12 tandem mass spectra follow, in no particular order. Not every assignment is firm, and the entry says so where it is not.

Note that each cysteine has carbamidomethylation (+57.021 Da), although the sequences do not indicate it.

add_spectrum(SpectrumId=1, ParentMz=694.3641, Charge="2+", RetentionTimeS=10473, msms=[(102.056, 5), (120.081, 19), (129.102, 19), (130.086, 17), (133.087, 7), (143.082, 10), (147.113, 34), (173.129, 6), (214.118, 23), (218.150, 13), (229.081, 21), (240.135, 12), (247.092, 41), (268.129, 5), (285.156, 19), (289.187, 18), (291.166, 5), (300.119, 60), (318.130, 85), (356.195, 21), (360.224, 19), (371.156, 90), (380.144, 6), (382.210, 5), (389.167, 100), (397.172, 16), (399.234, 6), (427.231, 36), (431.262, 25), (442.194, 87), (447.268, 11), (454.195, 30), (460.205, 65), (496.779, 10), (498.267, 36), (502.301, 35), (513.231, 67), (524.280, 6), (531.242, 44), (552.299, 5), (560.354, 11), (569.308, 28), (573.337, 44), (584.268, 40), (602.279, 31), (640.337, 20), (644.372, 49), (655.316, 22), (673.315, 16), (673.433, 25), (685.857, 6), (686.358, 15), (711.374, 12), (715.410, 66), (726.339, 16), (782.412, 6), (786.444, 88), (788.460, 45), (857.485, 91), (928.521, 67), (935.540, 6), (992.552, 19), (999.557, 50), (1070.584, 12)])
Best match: ETGTAAAAAAAAAAAAK
Confidence: 0.99
Annotated peaks: 102.056 = a1, 129.102 = y1-H2O, 130.086 = y1-NH3, 143.082 = int AA, 147.113 = y1, 214.118 = int AAA, 218.150 = y2, 285.156 = int AAAA, 289.187 = y3, 360.224 = y4, 371.156 = b4-H2O, 389.167 = b4, 431.262 = y5, 442.194 = b5-H2O, 460.205 = b5, 502.301 = y6, 513.231 = b6-H2O, 531.242 = b6, 573.337 = y7, 584.268 = b7-H2O, 602.279 = b7, 644.372 = y8, 673.315 = b8, 685.857 = p-NH3^2, 715.410 = y9, 726.339 = b9-H2O, 786.444 = y10, 857.485 = y11, 928.521 = y12, 999.557 = y13

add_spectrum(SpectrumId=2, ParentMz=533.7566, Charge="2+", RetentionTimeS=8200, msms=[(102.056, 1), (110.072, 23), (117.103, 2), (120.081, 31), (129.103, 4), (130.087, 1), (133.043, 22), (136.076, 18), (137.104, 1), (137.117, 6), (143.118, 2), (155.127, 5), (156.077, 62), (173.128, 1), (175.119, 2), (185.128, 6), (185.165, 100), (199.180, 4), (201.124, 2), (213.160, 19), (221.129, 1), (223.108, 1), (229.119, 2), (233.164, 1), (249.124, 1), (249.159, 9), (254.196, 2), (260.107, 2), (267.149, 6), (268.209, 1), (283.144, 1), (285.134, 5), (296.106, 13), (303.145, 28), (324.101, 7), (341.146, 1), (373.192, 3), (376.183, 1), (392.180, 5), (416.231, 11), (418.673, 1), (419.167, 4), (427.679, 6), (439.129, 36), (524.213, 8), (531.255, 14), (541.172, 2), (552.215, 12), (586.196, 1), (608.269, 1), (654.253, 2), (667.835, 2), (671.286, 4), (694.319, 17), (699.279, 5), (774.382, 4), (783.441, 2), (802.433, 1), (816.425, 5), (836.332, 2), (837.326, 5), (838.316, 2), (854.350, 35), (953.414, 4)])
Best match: LVCYDLFH
Confidence: 0.99
Annotated peaks: 110.072 = imm H, 120.081 = imm F, 133.043 = imm C(cam), 136.076 = imm Y, 156.077 = y1, 185.165 = a2, 201.124 = int DL-CO, 213.160 = b2, 229.119 = int DL, 260.107 = int VC, 285.134 = y2-H2O, 296.106 = int CY-CO, 303.145 = y2, 324.101 = int CY, 373.192 = b3, 392.180 = int YDL, 416.231 = y3, 418.673 = y6-H2O^2, 427.679 = y6^2, 439.129 = int CYD, 531.255 = y4, 552.215 = int CYDL, 694.319 = y5, 836.332 = y6-H2O, 854.350 = y6, 953.414 = y7

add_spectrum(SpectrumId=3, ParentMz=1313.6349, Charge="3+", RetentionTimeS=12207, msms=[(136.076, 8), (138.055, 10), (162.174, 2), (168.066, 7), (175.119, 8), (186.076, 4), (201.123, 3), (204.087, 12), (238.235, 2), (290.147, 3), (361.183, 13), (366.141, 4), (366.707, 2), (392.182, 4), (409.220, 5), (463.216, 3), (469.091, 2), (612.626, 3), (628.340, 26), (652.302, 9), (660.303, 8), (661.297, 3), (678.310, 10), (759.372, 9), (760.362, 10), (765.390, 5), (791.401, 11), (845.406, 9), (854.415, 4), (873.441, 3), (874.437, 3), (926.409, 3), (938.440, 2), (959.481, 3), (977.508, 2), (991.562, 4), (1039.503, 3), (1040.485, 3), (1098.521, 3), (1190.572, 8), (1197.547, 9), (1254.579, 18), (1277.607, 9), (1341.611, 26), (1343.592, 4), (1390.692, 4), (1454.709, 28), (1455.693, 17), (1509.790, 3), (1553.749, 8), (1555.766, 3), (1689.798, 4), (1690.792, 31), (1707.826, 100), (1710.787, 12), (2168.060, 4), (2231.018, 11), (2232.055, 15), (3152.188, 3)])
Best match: TFNSIMKCDVDIRKDLYANTVLSGGTTM(+15.99)YPGIADR
Confidence: 0.90
Annotated peaks: 136.076 = imm Y, 175.119 = y1, 290.147 = y2, 361.183 = y3, 392.182 = int DLY, 463.216 = int DLYA, 628.340 = y6, 791.401 = y7, 874.437 = y8-CH4SO, 938.440 = y8, 1039.503 = y9, 1197.547 = y11, 1254.579 = y12, 1277.607 = y13-CH4SO, 1341.611 = y13, 1390.692 = y14-CH4SO, 1454.709 = y14, 1553.749 = y15

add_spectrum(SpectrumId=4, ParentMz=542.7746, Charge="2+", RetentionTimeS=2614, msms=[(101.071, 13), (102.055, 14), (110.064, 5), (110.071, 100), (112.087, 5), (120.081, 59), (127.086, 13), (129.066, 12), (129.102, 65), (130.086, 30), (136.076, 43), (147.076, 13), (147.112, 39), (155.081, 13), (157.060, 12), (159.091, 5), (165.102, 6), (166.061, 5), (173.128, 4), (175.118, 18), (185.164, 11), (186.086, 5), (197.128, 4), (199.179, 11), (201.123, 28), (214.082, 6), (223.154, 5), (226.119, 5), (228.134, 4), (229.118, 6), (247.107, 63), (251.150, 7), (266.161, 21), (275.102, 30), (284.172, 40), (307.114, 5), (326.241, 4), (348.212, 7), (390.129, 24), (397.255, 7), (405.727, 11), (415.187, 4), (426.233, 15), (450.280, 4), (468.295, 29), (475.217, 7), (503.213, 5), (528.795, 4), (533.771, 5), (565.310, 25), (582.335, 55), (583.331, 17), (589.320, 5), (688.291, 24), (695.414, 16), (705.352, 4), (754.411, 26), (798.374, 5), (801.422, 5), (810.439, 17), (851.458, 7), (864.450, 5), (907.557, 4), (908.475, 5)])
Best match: (-17.03)-QYDLNALHK
Confidence: 0.99
Annotated peaks: 101.071 = imm Q, 110.071 = imm H, 129.102 = y1-H2O, 130.086 = y1-NH3, 136.076 = imm Y, 147.112 = y1, 186.086 = int NA, 201.123 = int DL-CO, 223.154 = int LH-CO, 228.134 = int LN, 229.118 = int DL, 247.107 = a2, 251.150 = int LH, 266.161 = y2-H2O, 275.102 = b2, 284.172 = y2, 348.212 = y6^2, 390.129 = b3, 397.255 = y3, 405.727 = y7^2, 450.280 = y4-H2O, 468.295 = y4, 475.217 = a4, 503.213 = b4, 533.771 = p-H2O^2, 565.310 = y5-NH3, 582.335 = y5, 688.291 = b6, 695.414 = y6, 810.439 = y7

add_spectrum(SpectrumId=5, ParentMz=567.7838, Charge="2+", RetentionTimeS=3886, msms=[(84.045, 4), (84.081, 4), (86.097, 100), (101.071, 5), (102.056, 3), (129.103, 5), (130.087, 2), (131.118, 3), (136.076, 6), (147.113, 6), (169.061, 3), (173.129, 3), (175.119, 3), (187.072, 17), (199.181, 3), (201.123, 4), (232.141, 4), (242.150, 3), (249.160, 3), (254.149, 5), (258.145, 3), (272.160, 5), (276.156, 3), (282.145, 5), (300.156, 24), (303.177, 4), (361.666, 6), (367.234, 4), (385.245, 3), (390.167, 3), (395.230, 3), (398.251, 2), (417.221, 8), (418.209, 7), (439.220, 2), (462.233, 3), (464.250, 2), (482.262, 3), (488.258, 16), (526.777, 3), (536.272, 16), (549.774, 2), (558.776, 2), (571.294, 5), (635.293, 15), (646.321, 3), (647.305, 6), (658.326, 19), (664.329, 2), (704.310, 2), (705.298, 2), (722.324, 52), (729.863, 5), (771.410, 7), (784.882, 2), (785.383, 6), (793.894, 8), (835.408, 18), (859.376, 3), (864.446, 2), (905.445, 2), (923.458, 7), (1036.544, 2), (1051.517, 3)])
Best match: EGLLSM(+15.99)ANAGR
Confidence: 0.99
Annotated peaks: 84.045 = imm E-H2O, 86.097 = imm L/I, 102.056 = a1, 169.061 = b2-H2O, 173.129 = int LS-CO, 175.119 = y1, 187.072 = b2, 201.123 = int LS, 232.141 = y2, 272.160 = a3, 282.145 = b3-H2O, 300.156 = b3, 303.177 = y3, 361.666 = y7^2, 395.230 = b4-H2O, 417.221 = y4, 418.209 = y8^2, 482.262 = b5-H2O, 488.258 = y5, 558.776 = p-H2O^2, 571.294 = y6-CH4SO, 635.293 = y6, 647.305 = b6, 658.326 = y7-CH4SO, 704.310 = y7-H2O, 705.298 = y7-NH3, 722.324 = y7, 771.410 = y8-CH4SO, 835.408 = y8

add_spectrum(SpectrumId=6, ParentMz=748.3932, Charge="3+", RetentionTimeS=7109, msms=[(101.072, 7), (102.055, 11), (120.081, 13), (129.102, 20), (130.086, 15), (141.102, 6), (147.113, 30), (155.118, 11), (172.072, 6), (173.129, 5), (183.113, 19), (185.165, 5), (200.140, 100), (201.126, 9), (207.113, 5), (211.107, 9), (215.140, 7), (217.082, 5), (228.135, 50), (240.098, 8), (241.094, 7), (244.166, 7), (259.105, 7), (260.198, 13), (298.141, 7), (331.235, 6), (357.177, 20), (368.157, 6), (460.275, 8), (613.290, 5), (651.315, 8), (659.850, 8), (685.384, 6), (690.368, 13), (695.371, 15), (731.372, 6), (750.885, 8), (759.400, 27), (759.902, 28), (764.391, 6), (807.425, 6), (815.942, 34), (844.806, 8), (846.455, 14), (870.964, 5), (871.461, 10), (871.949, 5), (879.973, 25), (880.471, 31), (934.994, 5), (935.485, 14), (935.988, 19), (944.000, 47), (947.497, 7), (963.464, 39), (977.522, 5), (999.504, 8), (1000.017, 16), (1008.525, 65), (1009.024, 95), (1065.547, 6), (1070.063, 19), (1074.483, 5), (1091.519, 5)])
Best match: NLEQQIQARNTTGVTEEALK
Confidence: 0.99
Annotated peaks: 101.072 = imm Q, 102.055 = imm E, 129.102 = y1-H2O, 130.086 = y1-NH3, 147.113 = y1, 200.140 = a2, 211.107 = b2-NH3, 228.135 = b2, 260.198 = y2, 331.235 = y3, 357.177 = b3, 460.275 = y4, 613.290 = b5, 659.850 = y12^2, 690.368 = y6, 695.371 = y13^2, 750.885 = y14-NH3^2, 759.400 = y14^2, 759.902 = y14^2 M+1, 807.425 = y15-NH3^2, 815.942 = y15^2, 846.455 = y8, 870.964 = y16-H2O^2, 871.461 = y16-NH3^2, 879.973 = y16^2, 880.471 = y16^2 M+1, 934.994 = y17-H2O^2, 935.485 = y17-NH3^2, 935.988 = y17-NH3^2 M+1, 944.000 = y17^2, 947.497 = y9, 1000.017 = y18-NH3^2, 1008.525 = y18^2, 1009.024 = y18^2 M+1

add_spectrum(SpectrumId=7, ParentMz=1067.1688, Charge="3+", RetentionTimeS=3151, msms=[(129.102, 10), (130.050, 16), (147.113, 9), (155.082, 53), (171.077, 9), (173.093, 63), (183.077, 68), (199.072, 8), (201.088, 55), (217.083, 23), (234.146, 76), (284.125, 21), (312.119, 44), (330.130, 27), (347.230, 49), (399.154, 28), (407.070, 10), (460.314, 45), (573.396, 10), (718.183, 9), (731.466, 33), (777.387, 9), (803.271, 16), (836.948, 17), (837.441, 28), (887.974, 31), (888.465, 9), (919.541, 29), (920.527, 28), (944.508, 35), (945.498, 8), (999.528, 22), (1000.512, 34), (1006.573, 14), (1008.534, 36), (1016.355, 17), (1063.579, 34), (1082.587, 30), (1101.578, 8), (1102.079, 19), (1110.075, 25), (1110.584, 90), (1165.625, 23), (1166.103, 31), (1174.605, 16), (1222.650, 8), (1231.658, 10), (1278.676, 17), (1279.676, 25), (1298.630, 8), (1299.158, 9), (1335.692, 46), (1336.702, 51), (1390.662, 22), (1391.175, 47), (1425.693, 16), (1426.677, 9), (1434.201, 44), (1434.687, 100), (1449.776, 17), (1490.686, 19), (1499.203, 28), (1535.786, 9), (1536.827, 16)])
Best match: SESCDCLQGFQ(+0.98)LTHSLGGGTGSGMGTLLISK
Confidence: 0.55
Close rivals: SESCDCLQGFQLTHSLGGGTGSGMGTLLISK as its M+1 isotope [0.35]; SESCDCLQ(+0.98)GFQLTHSLGGGTGSGMGTLLISK [0.10]
Annotated peaks under the best match: 129.102 = y1-H2O, 147.113 = y1, 199.072 = b2-H2O, 217.083 = b2, 234.146 = y2, 347.230 = y3, 460.314 = y4, 573.396 = y5, 731.466 = y7, 836.948 = y18^2, 919.541 = y9, 999.528 = y21-H2O^2, 1006.573 = y10, 1008.534 = y21^2, 1063.579 = y11, 1101.578 = y23-H2O^2, 1102.079 = y23-H2O^2 M+1, 1110.584 = y23^2, 1166.103 = y24-NH3^2, 1174.605 = y24^2, 1222.650 = y25-NH3^2, 1278.676 = y14, 1279.676 = y14 M+1, 1335.692 = y15, 1336.702 = y15 M+1, 1535.786 = y17

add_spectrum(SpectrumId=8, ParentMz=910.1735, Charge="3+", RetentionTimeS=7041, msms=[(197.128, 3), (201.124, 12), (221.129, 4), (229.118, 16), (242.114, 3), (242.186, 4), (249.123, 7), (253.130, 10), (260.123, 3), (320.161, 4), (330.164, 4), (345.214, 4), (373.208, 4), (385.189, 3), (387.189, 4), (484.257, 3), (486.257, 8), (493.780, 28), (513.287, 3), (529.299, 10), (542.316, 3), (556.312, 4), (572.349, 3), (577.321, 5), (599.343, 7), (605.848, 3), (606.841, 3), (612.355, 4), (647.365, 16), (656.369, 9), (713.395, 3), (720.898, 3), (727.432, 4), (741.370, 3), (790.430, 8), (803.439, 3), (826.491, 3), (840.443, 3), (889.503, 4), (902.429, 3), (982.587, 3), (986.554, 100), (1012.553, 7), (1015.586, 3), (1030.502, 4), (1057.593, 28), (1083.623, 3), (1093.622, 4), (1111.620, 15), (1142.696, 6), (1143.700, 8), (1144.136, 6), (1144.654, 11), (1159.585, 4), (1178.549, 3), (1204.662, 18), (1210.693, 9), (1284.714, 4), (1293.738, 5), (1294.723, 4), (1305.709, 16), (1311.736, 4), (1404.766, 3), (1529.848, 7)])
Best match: GRVETGVLKPGMVVTFAPVNVTTEVK
Confidence: 0.90
Annotated peaks: 197.128 = int PV, 201.124 = int VT, 221.129 = int TF-CO, 229.118 = int VE, 242.186 = int LK, 249.123 = int TF, 320.161 = int TFA, 330.164 = int VET, 385.189 = int PGMV, 387.189 = int VETG, 484.257 = int PGMVV, 493.780 = y9^2, 529.299 = y10^2, 577.321 = y5, 790.430 = y7, 889.503 = y8, 986.554 = y9, 1057.593 = y10, 1093.622 = y21^2, 1144.136 = y22^2, 1204.662 = y11, 1305.709 = y12, 1404.766 = y13

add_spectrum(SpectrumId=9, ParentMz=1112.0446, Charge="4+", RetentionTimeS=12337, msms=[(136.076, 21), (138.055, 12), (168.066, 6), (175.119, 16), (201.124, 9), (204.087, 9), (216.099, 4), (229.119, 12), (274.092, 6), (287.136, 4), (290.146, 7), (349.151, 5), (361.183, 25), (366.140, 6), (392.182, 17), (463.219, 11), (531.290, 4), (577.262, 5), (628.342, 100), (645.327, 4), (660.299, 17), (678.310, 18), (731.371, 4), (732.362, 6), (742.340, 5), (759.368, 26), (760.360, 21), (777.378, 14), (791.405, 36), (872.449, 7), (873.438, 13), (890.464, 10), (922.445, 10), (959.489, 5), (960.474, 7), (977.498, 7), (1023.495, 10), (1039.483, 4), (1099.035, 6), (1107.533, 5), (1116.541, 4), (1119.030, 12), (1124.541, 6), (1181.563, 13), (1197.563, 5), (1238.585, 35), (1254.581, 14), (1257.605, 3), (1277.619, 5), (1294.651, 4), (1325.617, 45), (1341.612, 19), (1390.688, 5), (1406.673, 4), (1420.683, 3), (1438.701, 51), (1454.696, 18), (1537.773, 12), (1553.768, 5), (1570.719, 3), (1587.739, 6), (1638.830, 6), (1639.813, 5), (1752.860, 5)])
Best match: (+42.01)-IHETTFNSIMKCDVDIRKDLYANTVLSGGTTMYPGIADR
Confidence: 0.90
Annotated peaks: 136.076 = imm Y, 175.119 = y1, 201.124 = int SI, 216.099 = int NT, 229.119 = int DI, 287.136 = int ANT, 290.146 = y2, 349.151 = int FNS, 361.183 = y3, 392.182 = int DLY, 463.219 = int DLYA, 531.290 = y5, 628.342 = y6, 791.405 = y7, 922.445 = y8, 1023.495 = y9, 1099.035 = y21-H2O^2, 1107.533 = p-H2O^4, 1124.541 = y10, 1181.563 = y11, 1238.585 = y12, 1325.617 = y13, 1420.683 = y14-H2O, 1438.701 = y14, 1454.696 = b24^2, 1537.773 = y15, 1638.830 = y16, 1752.860 = y17

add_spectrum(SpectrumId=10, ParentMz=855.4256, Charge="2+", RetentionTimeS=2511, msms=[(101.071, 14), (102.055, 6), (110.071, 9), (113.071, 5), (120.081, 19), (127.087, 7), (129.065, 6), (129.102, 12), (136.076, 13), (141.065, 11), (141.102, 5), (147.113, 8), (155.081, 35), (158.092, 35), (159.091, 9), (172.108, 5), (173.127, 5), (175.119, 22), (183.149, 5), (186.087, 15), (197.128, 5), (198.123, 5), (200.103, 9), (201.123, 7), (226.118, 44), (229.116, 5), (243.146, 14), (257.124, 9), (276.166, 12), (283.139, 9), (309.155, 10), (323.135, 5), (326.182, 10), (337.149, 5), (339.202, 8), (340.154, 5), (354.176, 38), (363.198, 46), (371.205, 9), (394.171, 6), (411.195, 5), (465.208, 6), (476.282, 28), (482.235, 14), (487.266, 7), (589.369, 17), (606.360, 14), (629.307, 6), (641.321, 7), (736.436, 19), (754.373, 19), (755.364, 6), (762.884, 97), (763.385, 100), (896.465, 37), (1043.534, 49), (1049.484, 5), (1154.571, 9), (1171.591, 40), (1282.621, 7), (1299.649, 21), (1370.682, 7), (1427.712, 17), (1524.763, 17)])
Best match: NAPGAQQFCFLLSTR
Confidence: 0.99
Annotated peaks: 101.071 = imm Q, 120.081 = imm F, 127.087 = int PG-CO, 129.065 = int GA, 155.081 = int PG, 158.092 = a2, 172.108 = int AQ-CO, 173.127 = int LS-CO, 175.119 = y1, 186.087 = b2, 200.103 = int AQ, 201.123 = int LS, 226.118 = int APG, 257.124 = int QQ, 276.166 = y2, 283.139 = b3, 323.135 = b4-NH3, 354.176 = int PGAQ, 363.198 = y3, 394.171 = b5-NH3, 411.195 = b5, 476.282 = y4, 482.235 = int PGAQQ, 589.369 = y5, 629.307 = int PGAQQF, 641.321 = y10-H2O^2, 736.436 = y6, 754.373 = y13-NH3^2, 762.884 = y13^2, 763.385 = y13^2 M+1, 896.465 = y7, 1043.534 = y8, 1154.571 = y9-NH3, 1171.591 = y9, 1282.621 = y10-NH3, 1299.649 = y10, 1370.682 = y11, 1427.712 = y12, 1524.763 = y13

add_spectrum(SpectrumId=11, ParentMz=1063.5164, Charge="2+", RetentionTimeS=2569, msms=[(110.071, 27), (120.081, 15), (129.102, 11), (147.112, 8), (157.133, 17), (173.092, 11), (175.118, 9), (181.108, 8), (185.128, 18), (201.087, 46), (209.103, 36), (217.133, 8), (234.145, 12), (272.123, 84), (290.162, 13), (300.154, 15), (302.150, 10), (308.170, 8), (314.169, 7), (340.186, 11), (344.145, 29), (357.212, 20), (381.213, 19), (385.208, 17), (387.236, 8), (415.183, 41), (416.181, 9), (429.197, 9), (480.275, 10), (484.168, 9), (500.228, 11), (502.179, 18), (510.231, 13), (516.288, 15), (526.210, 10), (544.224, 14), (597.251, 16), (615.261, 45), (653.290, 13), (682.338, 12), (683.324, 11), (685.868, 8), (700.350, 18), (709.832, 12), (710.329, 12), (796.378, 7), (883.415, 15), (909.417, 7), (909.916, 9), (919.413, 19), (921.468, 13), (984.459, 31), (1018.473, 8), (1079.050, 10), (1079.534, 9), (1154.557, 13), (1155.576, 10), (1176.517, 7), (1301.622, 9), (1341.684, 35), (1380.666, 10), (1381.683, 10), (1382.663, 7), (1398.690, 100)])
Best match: AEAIDDIPFGITSNSDVFSK
Confidence: 0.99
Annotated peaks: 120.081 = imm F, 129.102 = y1-H2O, 147.112 = y1, 157.133 = int AI-CO, 173.092 = a2, 185.128 = int AI, 201.087 = b2, 234.145 = y2, 272.123 = b3, 300.154 = int AID, 302.150 = int PFG, 314.169 = int EAI, 344.145 = int IDD, 357.212 = a4, 381.213 = y3, 385.208 = b4, 415.183 = int AIDD, 429.197 = int EAID, 480.275 = y4, 500.228 = b5, 597.251 = b6-H2O, 615.261 = b6, 682.338 = y6, 710.329 = b7-H2O, 796.378 = y7, 883.415 = y8, 984.459 = y9, 1079.534 = y10-H2O, 1154.557 = y11, 1301.622 = y12, 1380.666 = y13-H2O, 1398.690 = y13

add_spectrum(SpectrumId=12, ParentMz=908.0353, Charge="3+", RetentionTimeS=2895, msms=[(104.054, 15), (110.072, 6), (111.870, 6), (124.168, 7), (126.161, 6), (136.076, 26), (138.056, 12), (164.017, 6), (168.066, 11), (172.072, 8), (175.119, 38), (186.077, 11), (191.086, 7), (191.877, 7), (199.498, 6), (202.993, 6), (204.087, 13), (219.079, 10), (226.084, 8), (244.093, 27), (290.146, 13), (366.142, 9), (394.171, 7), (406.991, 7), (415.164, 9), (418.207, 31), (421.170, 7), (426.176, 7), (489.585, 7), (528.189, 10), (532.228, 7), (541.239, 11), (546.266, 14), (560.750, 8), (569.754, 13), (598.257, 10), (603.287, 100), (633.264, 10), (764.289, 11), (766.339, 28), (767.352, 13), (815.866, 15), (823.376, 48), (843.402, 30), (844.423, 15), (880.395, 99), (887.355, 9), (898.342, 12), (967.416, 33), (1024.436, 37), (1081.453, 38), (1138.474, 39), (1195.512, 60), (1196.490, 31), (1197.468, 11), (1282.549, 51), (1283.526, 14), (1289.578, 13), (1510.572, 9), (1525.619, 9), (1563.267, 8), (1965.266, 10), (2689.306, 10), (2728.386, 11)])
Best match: MSSGGGSGGGYGNQDQSGGGGSGGYGQQDR
Confidence: 0.99
Annotated peaks: 104.054 = imm M, 136.076 = imm Y, 172.072 = int GN, 175.119 = y1, 191.086 = a2, 219.079 = b2, 244.093 = int QD, 290.146 = y2, 418.207 = y3, 532.228 = y11-H2O^2, 541.239 = y11^2, 546.266 = y4, 560.750 = y12-H2O^2, 569.754 = y12^2, 598.257 = y13^2, 603.287 = y5, 633.264 = y14-NH3^2, 766.339 = y6, 823.376 = y7, 880.395 = y8, 898.342 = b11, 967.416 = y9, 1024.436 = y10, 1081.453 = y11, 1138.474 = y12, 1195.512 = y13, 1197.468 = b14, 1282.549 = y14, 1510.572 = b17-NH3, 1525.619 = y16

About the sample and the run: Species sampled: Homo sapiens. Fragment ions were generated by HCD.